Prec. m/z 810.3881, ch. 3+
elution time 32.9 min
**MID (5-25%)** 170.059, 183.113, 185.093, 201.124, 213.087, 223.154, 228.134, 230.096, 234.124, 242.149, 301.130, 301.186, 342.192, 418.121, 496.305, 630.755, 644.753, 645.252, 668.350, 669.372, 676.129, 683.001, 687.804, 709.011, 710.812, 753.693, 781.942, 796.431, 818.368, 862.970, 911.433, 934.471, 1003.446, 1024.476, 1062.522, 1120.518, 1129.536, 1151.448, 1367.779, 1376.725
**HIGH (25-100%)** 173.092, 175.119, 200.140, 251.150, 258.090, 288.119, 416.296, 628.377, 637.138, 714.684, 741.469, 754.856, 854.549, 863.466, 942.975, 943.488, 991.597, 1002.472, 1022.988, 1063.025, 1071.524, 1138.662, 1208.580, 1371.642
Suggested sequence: TADPC[+57.0215]C[+57.0215]YGHTQFHLLPDKLR (99%)
PTMs: carbamidomethylation on C5 and carbamidomethylation on C6; Chemical formula: C106H161N31O31S2; Share of listed intensity explained: 59%; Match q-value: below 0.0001; Protein: Large ribosomal subunit protein mL65 (MRPS30, Q9NP92); Location: 288-307; Taxon: Homo sapiens; Measured neutral mass: 2428.142 Da; Stretches of unproven order: T1-A2, Y7-H9, T10-Q11, P16-D17, K18-L19
Labelled peaks: 173.09 b2 | 175.12 y1 | 185.09 DP-CO internal | 200.14 y3-NH3++ | 213.09 DP internal | 223.15 HL-CO internal | 230.10 PC[+57.0215]-CO internal | 251.15 HL internal | 258.09 PC[+57.0215] internal | 288.12 b3 | 416.30 y3 | 418.12 PC[+57.0215]C[+57.0215] internal | 496.31 y8++ | 628.38 y5 | 714.68 y17+++ | 741.47 y6 | 854.55 y7 | 862.97 y14++ | 863.47 y14++ isotope | 934.47 y15-NH3++ | 942.98 y15++ | 991.60 y8 | 1022.99 y16++ | 1062.52 y17-H2O++ | 1063.03 y17-NH3++ | 1071.52 y17++ | 1120.52 y18-NH3++ | 1138.66 y9 | 1367.78 y11

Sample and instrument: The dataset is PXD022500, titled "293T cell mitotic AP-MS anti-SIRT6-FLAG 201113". This sample is of Homo sapiens origin. Conditions of this sample: strain: HEK293T; material: cells; treatment: paclitaxel (mitotic arrest); time: mitosis; medium: DMEM with 10% fetal bovine serum; extract: anti-FLAG immunoprecipitation, in-gel digest. The protein sample was treated with trypsin for digestion. Tandem mass spectra were obtained on Q Exactive HF by means of HCD fragmentation.